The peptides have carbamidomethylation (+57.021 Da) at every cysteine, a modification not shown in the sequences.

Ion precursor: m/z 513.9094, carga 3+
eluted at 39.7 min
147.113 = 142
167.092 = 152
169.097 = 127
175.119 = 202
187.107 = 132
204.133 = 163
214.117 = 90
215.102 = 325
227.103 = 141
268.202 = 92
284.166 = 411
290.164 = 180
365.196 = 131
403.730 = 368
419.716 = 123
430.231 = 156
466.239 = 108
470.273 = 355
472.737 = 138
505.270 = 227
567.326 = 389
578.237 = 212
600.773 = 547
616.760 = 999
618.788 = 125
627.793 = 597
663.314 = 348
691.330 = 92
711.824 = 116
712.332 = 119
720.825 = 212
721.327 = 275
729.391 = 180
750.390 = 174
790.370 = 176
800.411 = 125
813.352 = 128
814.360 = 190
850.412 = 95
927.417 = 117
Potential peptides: {"VDAPETHTVCPEGK": "99%"}
Modifications: only the fixed ones | Theoretical neutral mass: 1538.7035 Da | Precursor error: +1.9 ppm | Measured neutral mass: 1538.706 Da
Marked peaks:
147.113 = 142 [y1]
167.092 = 152 [y3²⁺]
169.097 = 127 [?]
175.119 = 202 [?]
187.107 = 132 [a2]
204.133 = 163 [y2]
214.117 = 90 [?]
215.102 = 325 [b2]
227.103 = 141 [?]
268.202 = 92 [?]
284.166 = 411 [?]
290.164 = 180 [?]
365.196 = 131 [?]
403.730 = 368 [?]
419.716 = 123 [?]
430.231 = 156 [y4]
466.239 = 108 [?]
470.273 = 355 [?]
472.737 = 138 [?]
505.270 = 227 [?]
567.326 = 389 [?]
578.237 = 212 [?]
600.773 = 547 [?]
616.760 = 999 [?]
618.788 = 125 [y11-H2O²⁺]
627.793 = 597 [y11²⁺]
663.314 = 348 [y12²⁺]
691.330 = 92 [?]
711.824 = 116 [y13-H2O²⁺]
712.332 = 119 [y13-H2O²⁺ M+1]
720.825 = 212 [y13²⁺]
721.327 = 275 [y13²⁺ M+1]
729.391 = 180 [?]
750.390 = 174 [?]
790.370 = 176 [y7]
800.411 = 125 [?]
813.352 = 128 [?]
814.360 = 190 [?]
850.412 = 95 [?]
927.417 = 117 [?]

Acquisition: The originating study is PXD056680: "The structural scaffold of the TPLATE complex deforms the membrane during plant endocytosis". The sample derives from Arabidopsis thaliana. The protease used was trypsin.